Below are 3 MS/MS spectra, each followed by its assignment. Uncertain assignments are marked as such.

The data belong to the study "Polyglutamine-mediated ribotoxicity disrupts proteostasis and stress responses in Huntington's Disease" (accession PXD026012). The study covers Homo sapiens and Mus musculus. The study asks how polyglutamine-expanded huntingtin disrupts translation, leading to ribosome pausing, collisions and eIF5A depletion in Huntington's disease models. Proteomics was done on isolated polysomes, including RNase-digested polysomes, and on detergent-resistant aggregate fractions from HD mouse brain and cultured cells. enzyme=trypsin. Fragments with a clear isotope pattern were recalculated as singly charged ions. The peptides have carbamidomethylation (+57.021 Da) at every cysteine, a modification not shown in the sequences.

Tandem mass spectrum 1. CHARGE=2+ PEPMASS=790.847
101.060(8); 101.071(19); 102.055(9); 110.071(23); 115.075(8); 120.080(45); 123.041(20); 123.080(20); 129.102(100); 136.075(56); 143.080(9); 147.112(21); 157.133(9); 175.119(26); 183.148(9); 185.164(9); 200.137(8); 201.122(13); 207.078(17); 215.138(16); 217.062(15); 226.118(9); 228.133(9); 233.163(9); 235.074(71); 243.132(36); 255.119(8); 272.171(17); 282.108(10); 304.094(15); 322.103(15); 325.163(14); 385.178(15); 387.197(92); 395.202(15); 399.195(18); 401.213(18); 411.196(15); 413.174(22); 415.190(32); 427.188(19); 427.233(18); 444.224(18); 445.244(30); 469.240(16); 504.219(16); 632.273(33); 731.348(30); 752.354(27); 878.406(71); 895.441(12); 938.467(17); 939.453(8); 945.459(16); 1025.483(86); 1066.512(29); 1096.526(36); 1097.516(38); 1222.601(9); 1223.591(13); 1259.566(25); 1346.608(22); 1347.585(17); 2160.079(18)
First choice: unidentified

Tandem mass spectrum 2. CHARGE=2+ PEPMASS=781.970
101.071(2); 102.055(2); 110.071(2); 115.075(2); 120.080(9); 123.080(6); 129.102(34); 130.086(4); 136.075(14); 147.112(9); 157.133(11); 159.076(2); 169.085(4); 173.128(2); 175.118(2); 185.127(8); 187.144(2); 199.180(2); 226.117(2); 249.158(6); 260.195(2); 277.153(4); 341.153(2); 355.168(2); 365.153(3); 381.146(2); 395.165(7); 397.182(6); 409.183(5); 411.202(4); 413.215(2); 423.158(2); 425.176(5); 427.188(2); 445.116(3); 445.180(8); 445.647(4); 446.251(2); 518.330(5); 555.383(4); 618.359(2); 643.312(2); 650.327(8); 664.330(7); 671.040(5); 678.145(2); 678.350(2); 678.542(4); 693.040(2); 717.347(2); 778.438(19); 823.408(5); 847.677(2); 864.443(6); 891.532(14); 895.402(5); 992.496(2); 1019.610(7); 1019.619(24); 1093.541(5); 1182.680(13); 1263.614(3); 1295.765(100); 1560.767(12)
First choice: no peptide assigned

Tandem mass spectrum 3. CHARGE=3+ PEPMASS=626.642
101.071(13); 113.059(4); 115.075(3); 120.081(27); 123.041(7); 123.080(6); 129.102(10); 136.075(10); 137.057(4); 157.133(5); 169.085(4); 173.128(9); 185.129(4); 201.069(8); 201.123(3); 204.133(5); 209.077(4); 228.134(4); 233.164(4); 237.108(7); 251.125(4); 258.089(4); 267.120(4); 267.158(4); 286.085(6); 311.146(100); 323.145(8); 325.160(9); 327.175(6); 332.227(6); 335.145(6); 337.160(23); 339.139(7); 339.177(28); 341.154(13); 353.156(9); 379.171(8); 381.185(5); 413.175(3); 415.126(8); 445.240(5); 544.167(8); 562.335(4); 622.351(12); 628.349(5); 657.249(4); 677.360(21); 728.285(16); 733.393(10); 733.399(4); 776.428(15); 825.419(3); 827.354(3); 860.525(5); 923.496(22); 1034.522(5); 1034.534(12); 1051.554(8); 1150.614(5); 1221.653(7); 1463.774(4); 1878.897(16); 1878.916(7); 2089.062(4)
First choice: unassigned